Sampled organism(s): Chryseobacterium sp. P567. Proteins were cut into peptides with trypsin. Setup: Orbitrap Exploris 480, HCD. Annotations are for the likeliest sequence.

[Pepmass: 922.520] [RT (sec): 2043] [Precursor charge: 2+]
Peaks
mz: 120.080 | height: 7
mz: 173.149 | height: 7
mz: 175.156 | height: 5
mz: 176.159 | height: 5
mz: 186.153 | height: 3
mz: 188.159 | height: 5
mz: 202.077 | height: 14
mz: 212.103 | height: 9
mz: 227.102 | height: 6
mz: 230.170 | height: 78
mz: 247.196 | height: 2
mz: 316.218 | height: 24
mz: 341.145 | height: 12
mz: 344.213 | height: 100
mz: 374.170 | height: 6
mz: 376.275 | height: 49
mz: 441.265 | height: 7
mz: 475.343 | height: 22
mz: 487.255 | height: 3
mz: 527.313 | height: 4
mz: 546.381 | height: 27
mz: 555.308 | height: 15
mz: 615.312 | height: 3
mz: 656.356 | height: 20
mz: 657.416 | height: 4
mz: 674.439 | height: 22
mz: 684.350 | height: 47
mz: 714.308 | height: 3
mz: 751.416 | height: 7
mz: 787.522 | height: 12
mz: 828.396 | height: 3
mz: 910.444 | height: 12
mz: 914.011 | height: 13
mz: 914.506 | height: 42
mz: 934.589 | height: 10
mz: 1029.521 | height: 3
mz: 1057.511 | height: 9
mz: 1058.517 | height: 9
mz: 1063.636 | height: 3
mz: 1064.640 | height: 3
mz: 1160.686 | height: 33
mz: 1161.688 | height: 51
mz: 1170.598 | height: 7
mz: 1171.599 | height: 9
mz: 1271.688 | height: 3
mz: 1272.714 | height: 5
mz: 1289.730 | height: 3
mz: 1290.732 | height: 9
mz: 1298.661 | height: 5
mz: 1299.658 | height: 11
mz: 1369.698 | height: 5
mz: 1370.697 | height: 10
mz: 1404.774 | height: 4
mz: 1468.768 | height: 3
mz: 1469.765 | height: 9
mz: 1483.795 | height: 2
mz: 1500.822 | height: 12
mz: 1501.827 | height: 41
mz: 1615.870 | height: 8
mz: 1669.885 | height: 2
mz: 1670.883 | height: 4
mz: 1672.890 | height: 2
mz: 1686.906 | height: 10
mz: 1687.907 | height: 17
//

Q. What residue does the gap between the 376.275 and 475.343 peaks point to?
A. The residue mass of valine (V) is 99.068, which matches the gap of 99.068.

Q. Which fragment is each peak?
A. immonium F 120.080, int. PN 212.103, int. EP 227.102, whole tag 230.170, a1 316.218, int. PNE 341.145, b1 344.213, int. PEF 374.170, y1 376.275, b2 441.265, y2 475.343, int. PEFL 487.255, a3 527.313, y3 546.381, b3 555.308, int. PEFLQ 615.312, a4 656.356, y4-NH3 657.416, y4 674.439, b4 684.350, int. PNEPEF 714.308, y5 787.522, b6 910.444, precursor-NH3 2+ 914.011, y6 934.589, a7 1029.521, b7 1057.511, b7 isotope 1058.517, y7 1063.636, y7 isotope 1064.640, y8 1160.686, b8 1170.598, b8 isotope 1171.599, y9-NH3 1272.714, y9 1289.730, b9 1298.661, b10 1369.698, b11 1468.768, y11-NH3 1483.795, y11 1500.822

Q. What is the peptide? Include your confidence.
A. [TMT6plex]-NPNEPEFLQAVK[TMT6plex]
Confidence in the match: 99%
Next best: none

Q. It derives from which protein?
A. Glutamate dehydrogenase (EG352_15625, A0A1Z3W798, Chryseobacterium indologenes), residues 21 to 32 (not unique: other genes encoding it, 3).